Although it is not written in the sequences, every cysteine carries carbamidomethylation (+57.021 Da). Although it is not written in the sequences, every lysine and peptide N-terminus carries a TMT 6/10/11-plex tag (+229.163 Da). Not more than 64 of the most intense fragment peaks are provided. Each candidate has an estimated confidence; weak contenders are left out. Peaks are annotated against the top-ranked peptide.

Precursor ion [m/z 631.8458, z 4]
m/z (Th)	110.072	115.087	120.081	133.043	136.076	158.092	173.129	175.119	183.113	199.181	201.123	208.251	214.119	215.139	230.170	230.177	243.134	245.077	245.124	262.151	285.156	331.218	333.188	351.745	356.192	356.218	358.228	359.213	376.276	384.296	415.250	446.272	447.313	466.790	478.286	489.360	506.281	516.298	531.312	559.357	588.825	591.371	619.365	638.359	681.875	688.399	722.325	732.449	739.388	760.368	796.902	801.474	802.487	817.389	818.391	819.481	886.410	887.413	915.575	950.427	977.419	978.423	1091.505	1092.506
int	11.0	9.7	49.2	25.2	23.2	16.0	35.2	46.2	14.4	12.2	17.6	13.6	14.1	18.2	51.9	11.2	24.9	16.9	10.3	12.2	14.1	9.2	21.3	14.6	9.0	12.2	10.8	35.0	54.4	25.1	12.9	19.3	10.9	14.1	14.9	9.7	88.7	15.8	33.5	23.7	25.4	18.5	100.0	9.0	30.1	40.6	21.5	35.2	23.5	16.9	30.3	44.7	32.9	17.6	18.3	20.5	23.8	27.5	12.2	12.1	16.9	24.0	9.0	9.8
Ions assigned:
immonium F: 120.081
y1-NH3: 158.092
internal LS-CO: 173.129
y1: 175.119
internal LS-H2O: 183.113
internal LS: 201.123
tag ion: 230.170
internal DE: 245.077
a1: 331.218
y4^2: 351.745
b1: 359.213
y6^2: 466.790
a2: 478.286
b2: 506.281
y7^2: 531.312
y8^2: 588.825
a3: 591.371
b3: 619.365
y9^2: 638.359
y10^2: 681.875
b4: 732.449
y11^2: 739.388
y12^2: 796.902
b5-H2O: 801.474
b5: 819.481
ID: EFLLSLDDSVDETEAVKR [0.99]
Mods: only the fixed ones
Formula: C105[13C]8H184N24[15N]2O38
Error: +2.7 ppm
Cleavages seen: 14 of 17
From protein: Serrate RNA effector molecule homolog (SRRT, Q9BXP5)
Location: 154-171
Taxon: Homo sapiens
Precursor neutral mass: 2523.354 Da
Probably co-isolated: GAGTDEGCLIEILASR/3 at m/z 631.00, with y2 262.151, y3 333.188, b2 358.228, b3 415.250, y4 446.272, b4 516.298, y5 559.357, y6 688.399, b6 760.368, b7 817.389, b8 977.419

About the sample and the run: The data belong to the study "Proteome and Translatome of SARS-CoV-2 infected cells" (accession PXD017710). The sample originates from Homo sapiens. Sample conditions: run type: fraction series; material: cells; fraction: 3. Proteolysis was carried out with trypsin. The instrument was Q Exactive HF, and the fragmentation method was HCD.